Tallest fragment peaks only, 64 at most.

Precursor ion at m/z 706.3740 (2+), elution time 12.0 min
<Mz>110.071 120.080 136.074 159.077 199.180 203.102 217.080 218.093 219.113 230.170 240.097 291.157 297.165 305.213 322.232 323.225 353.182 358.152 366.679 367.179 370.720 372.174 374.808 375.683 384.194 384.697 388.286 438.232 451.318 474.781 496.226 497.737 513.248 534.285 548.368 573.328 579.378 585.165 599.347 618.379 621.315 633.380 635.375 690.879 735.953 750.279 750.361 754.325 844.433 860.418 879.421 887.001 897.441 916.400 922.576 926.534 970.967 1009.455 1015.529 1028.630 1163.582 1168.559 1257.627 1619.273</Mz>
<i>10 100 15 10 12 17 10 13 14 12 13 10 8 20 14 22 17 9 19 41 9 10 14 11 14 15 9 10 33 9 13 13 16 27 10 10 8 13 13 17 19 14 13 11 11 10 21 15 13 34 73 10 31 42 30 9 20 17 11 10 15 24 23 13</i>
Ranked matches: not identified

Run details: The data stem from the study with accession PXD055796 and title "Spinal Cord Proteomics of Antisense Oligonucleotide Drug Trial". Biological source: Homo sapiens. Sample details: run type: fraction series; material: spinal cord tissue; extract: high-pH reversed-phase peptide fraction; fraction: 54. The protein sample was treated with trypsin for digestion. Instrument used: Orbitrap Astral. Fragmentation used: HCD.